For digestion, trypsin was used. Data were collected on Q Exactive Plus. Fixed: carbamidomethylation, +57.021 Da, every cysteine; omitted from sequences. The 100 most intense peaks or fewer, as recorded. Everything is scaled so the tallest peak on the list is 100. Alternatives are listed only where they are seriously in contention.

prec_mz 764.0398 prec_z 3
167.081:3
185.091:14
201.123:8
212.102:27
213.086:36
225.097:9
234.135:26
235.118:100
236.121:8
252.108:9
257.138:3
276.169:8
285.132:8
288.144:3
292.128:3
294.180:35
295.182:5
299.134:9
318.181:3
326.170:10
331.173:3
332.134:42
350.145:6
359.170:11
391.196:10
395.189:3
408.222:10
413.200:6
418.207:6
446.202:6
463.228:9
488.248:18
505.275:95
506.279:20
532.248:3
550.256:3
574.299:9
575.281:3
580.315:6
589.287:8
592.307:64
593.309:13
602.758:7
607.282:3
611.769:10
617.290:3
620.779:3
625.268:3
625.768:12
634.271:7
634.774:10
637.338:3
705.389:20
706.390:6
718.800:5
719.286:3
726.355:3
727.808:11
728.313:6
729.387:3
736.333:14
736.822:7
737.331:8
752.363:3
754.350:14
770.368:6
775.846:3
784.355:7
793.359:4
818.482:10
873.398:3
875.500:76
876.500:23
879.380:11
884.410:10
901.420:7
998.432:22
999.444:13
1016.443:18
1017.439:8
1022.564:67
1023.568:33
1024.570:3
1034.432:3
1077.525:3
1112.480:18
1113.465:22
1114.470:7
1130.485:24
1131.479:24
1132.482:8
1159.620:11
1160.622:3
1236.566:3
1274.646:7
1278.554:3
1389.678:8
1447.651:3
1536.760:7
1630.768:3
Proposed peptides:
1) HPDLSGFFDNHFGLISPNFK picked at isotope +1 | 0.45
2) HPDLSGFFDN[Deamidated]HFGLISPNFK | 0.45
The extra dalton could be deamidation or an isotope peak.
Observed mass: 2289.098 Da (M+1 peak)
Annotation, assuming the first: 167.081 -> internal SP-H2O, 185.091 -> internal SP, 201.123 -> internal LS, 212.102 -> internal PN, 213.086 -> internal PD, 235.118 -> b2, 236.121 -> b2 M+1, 252.108 -> internal NH, 257.138 -> internal HF-CO, 276.169 -> y2-H2O, 285.132 -> internal HF, 288.144 -> y5-NH3++, 292.128 -> internal SGF, 294.180 -> y2, 295.182 -> y2 M+1, 299.134 -> internal SPN, 318.181 -> internal FGL, 326.170 -> internal PDL, 332.134 -> b3-H2O, 350.145 -> b3, 359.170 -> internal PNF, 391.196 -> y3-NH3, 408.222 -> y3, 413.200 -> internal PDLS, 446.202 -> internal SPNF, 463.228 -> b4, 488.248 -> y4-NH3, 505.275 -> y4, 506.279 -> y4 M+1, 532.248 -> b5-H2O, 550.256 -> b5, 574.299 -> y5-H2O, 575.281 -> y5-NH3, 580.315 -> y10++, 592.307 -> y5, 593.309 -> y5 M+1, 607.282 -> b6, 617.290 -> internal PDLSGF, 625.268 -> b11-H2O++, 625.768 -> b11-NH3++, 634.271 -> b11++, 634.774 -> b11++ M+1, 637.338 -> y11++, 705.389 -> y6, 706.390 -> y6 M+1, 726.355 -> a7, 727.808 -> b13-NH3++, 728.313 -> b13-NH3++ M+1, 754.350 -> b7, 784.355 -> b14-NH3++, 818.482 -> y7, 875.500 -> y8, 876.500 -> y8 M+1, 884.410 -> b16-NH3++, 901.420 -> b8, 998.432 -> b9-H2O, 1016.443 -> b9, 1017.439 -> b9 M+1, 1022.564 -> y9, 1023.568 -> y9 M+1, 1024.570 -> y9 M+2, 1112.480 -> b10-H2O, 1113.465 -> b10-NH3, 1114.470 -> b10-NH3 M+1, 1130.485 -> b10, 1131.479 -> b10 M+1, 1132.482 -> b10 M+2, 1159.620 -> y10, 1160.622 -> y10 M+1